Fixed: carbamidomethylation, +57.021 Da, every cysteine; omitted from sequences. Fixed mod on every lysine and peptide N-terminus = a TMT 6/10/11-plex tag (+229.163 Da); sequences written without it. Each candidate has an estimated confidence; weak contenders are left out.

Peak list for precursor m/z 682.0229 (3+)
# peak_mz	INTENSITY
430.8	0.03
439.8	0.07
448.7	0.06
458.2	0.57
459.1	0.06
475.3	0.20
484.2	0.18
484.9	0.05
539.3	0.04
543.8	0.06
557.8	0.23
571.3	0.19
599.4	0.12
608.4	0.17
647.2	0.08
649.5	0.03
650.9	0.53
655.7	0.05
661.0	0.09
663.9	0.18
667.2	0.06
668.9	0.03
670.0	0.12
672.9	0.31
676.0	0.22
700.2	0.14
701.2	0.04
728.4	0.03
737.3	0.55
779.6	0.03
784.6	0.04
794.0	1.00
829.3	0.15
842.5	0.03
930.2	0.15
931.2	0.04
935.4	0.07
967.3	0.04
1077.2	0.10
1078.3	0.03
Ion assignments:
458.2 y(4)
571.3 y(5) +L
700.2 y(6) +E
829.3 y(7) +E
930.2 y(8) +T
1077.2 y(9) +F
539.3 y(9)++
668.9 y(12)++ +TSA
448.7 b(6)++
967.3 b(7) +A
484.2 b(7)++
557.8 b(8)++ +F
608.4 b(9)++ +T
672.9 b(10)++ +E
737.3 b(11)++ +E
794.0 b(12)++ +L
935.4 b(15)++ +PGE
599.4 b(9)-H2O++
663.9 b(10)-H2O++
728.4 b(11)-H2O++
676.0 prec-H2O+++
459.1 y(4) iso1
701.2 y(6) iso1
931.2 y(8) iso1
1078.3 y(9) iso1
Top candidate: IHLDTSAFTEELPGER (firm, 99%)
PTMs: only the fixed ones
Chemical formula: C87[13C]4H143N22[15N]O30
Calculated mass: 2043.0476 Da
Bonds covered: 9 of 15
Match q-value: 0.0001
From protein: R3H and coiled-coil domain-containing protein 1 (R3hcc1, Q8BSI6)
Residues whose order the peaks leave open: I1-D4, T5-S6, P13-E15

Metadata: Taxon: Mus musculus. The study asks how loss of sacsin, the protein mutated in the inherited cerebellar ataxia ARSACS, causes cellular deficits. Sacsin knockout and wild type human SH-SY5Y cells and mouse primary cortical neurons were profiled by proteome, phosphoproteome, kinome and surfaceome analyses. The single run here is a TMT-multiplexed primary neuron proteome search result that combines both genotypes. Protease for the digest: trypsin. Which fragmentation method? CID. Fragment m/z values are accurate only to about 0.5.